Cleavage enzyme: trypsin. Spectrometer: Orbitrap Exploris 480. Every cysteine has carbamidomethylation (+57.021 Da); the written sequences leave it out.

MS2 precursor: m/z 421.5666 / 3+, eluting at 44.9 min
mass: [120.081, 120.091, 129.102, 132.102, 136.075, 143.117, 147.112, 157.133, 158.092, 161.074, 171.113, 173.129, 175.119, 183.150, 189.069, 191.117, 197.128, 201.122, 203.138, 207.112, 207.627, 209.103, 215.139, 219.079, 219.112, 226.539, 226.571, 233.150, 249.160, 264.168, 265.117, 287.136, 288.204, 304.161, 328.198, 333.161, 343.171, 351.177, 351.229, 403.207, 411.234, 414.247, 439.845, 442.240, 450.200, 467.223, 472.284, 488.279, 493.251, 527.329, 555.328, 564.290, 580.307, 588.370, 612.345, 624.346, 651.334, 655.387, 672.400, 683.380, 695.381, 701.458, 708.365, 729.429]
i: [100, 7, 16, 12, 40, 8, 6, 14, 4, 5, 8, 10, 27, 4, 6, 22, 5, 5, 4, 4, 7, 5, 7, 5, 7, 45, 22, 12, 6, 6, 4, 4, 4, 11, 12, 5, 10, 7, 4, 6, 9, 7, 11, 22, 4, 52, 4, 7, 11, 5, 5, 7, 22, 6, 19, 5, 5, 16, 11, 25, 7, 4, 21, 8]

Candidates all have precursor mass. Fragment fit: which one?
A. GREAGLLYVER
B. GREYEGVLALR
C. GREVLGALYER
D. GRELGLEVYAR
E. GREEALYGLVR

C, that is, GREVLGALYER. Matched ions (b and y): 3 for A, 3 for B, 10 for C, 2 for D and 2 for E.

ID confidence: 99%
Annotation:
- y1, 175.119
- y2, 304.161
- y3, 467.223
- y4, 580.307
- y6, 708.365
- b3, 343.171
- b4, 442.240
- b5, 555.328
- b6, 612.345
- b7, 683.380
- y1-NH3, 158.092
- y2-NH3, 287.136
- y3-NH3, 450.200
- a4, 414.247
- a5, 527.329
- a7, 655.387
- immonium Y, 136.075